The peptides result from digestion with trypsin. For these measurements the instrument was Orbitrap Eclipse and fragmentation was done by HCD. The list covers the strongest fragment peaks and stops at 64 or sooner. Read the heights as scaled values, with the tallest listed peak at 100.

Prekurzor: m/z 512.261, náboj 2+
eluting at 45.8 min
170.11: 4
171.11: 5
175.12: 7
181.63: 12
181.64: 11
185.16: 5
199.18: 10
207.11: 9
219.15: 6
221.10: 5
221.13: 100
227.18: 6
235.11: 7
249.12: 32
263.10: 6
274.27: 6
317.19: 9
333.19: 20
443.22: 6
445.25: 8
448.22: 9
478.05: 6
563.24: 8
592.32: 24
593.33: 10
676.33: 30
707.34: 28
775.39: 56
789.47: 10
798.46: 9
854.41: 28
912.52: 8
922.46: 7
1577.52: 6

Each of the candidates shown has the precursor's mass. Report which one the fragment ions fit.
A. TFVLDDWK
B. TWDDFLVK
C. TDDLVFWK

The answer is A. Matched b and y ions: 7 for A, 1 for B and 2 for C.

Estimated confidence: 0.99
Fragment assignments:
221.13	a2+
775.39	y6+
249.12	b2+
676.33	y5+
333.19	y2+
448.22	y3+
563.24	y4+
922.46	y7+